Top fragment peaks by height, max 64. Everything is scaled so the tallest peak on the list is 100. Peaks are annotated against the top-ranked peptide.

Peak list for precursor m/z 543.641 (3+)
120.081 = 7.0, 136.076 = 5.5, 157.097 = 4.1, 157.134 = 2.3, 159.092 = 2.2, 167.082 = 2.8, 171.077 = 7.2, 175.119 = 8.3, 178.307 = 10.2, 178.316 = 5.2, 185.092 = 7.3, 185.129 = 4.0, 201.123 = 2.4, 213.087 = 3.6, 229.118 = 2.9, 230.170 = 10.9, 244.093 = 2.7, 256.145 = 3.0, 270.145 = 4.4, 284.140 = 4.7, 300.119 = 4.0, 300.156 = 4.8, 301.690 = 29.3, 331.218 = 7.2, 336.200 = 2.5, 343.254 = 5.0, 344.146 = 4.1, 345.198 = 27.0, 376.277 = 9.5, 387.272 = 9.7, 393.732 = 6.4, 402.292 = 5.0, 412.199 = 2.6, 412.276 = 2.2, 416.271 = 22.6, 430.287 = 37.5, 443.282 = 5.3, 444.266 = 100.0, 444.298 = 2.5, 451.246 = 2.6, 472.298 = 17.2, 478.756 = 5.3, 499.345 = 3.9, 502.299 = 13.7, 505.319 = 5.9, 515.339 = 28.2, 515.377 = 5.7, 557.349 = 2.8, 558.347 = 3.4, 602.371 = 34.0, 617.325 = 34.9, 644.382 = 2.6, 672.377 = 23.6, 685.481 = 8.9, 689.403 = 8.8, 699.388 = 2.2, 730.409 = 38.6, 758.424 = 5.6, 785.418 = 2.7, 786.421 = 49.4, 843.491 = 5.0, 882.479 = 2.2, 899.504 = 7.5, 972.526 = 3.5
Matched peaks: y1 175.119; whole tag 230.170; b1 343.254; internal-LDD 344.146; y3 387.272; a2 444.298; b2 472.298; y4 502.299; a3 515.339; y5 617.325; a4 644.382; b4 672.377; y6 730.409; a5 758.424; b5 786.421; y7 843.491; b6-NH3 882.479; b6 899.504
Peptide candidates: {"(tmt)-LEAENILDDLVR": 0.99}
Mods: a TMT 6/10/11-plex tag on the N-terminus
Chemical formula: C68[13C]4H122N17[15N]O24
Theoretical neutral mass: 1627.8984 Da
Intensity explained: 38%
Bonds covered: 9 of 11
Neutral mass: 1627.901 Da
Residues the ladder does not order: A3-E4, L10-V11

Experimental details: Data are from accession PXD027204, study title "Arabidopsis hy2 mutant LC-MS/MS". The sample derives from Arabidopsis thaliana. Sample conditions: strain: Col-4; material: seedlings; genotype: wild type; medium: half-strength Murashige and Skoog, 1% sucrose, agar; fraction: 5. Proteolysis: trypsin. Which instrument and fragmentation? Orbitrap Fusion Lumos and HCD.